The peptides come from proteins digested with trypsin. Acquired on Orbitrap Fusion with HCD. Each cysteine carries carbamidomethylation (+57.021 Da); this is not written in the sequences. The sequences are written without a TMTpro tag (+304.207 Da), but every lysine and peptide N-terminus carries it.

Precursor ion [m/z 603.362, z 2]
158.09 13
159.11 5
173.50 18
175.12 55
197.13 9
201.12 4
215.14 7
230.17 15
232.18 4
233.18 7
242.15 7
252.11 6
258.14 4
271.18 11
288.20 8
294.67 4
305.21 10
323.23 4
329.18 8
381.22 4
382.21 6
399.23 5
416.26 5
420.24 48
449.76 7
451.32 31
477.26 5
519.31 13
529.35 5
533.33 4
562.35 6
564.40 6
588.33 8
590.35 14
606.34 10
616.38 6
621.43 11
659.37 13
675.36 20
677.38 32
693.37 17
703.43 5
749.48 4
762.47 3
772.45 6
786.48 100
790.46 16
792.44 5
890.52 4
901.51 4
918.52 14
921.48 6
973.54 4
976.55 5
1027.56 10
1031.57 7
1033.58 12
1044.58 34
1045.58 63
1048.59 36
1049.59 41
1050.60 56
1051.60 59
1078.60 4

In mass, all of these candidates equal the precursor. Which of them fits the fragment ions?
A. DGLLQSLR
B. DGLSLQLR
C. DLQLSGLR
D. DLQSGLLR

Answer: B
The counts of b and y ions that match are 9 for A, 12 for B, 6 for C and 6 for D.

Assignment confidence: 99%
Annotated peaks: y7 at 786.48 | y1 at 175.12 | b1 at 420.24 | b4 at 677.38 | b5 at 790.46 | b3 at 590.35 | b6 at 918.52 | y1-NH3 at 158.09 | b4-H2O at 659.37 | y2-NH3 at 271.18 | whole tag at 305.21 | y2 at 288.20 | internal SLQ at 329.18 | b5-H2O at 772.45 | y5 at 616.38 | a3 at 562.35 | y3-NH3 at 399.23 | y3 at 416.26 | b2 at 477.26 | y4 at 529.35 | internal GLS at 258.14 | a6 at 890.52 | a5 at 762.47